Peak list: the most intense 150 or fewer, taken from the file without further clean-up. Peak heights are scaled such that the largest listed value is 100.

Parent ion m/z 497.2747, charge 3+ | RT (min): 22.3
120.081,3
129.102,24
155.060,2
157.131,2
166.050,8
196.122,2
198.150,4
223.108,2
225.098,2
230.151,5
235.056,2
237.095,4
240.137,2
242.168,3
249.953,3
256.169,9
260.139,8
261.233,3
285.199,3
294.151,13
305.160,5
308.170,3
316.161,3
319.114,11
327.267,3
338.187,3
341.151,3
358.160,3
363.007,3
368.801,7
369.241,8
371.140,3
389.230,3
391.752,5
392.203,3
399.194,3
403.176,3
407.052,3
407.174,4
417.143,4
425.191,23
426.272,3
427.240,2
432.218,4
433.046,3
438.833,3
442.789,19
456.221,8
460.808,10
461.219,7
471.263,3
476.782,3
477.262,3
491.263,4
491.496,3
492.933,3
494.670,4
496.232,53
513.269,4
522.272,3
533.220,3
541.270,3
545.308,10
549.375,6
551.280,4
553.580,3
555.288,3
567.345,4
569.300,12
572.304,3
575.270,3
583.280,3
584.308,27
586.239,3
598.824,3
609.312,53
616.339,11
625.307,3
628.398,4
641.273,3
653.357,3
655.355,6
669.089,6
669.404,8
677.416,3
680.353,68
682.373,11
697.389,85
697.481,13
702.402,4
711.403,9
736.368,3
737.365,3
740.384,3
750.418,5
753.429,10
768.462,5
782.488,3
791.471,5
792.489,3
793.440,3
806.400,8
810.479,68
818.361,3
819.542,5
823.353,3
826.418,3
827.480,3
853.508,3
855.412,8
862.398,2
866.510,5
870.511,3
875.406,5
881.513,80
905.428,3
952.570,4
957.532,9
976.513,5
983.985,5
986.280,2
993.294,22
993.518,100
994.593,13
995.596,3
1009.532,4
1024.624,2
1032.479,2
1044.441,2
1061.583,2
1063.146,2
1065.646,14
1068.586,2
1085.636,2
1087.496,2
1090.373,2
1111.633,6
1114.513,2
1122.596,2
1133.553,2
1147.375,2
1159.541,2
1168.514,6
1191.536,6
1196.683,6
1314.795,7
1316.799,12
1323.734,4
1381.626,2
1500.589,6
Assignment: KPTEGALIALAMKM[Oxidation] [98%]
Modifications: oxidation on M14; Chemical formula: C65H116N16O19S2; Explained intensity: 44%; Bonds covered: 9 of 13; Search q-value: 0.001; Residues whose order the peaks leave open: K1-G5
Peaks accounted for: 166.05 = y_1, 294.15 = y_2, 425.19 = y_3, 609.31 = y_5, 305.16 = y_5 2+, 680.35 = y_6, 793.44 = y_7, 513.27 = b_5, 584.31 = b_6, 697.39 = b_7, 810.48 = b_8, 881.51 = b_9, 994.59 = b_10, 1065.65 = b_11, 1196.68 = b_12, 230.15 = y_2-CH4SO, 407.17 = y_3-H2O, 545.31 = y_5-CH4SO, 669.40 = a_7, 782.49 = a_8, 853.51 = a_9, 491.26 = precursor-H2O 3+, 256.17 = int(ALA), 260.14 = int(MK), 569.30 = int(PTEGAL), 995.60 = b_10 13C

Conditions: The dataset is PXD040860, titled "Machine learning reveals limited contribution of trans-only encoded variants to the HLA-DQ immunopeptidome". The sample comes from Homo sapiens. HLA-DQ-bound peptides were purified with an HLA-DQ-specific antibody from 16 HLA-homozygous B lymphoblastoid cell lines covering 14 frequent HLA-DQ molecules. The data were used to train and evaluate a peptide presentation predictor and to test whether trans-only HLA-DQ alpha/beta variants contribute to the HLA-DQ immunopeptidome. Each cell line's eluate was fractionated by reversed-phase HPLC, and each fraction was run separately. Recorded for this sample: run type: fraction series; strain: IHW09013; material: HLA-homozygous B lymphoblastoid cells; medium: RPMI with 15% fetal bovine serum and sodium pyruvate; extract: HLA-DQ-bound peptides (SPVL3 antibody affinity eluate); fraction: RP-HPLC fraction 26. No protease digestion was performed before the peptides were measured. Acquired on TripleTOF 5600.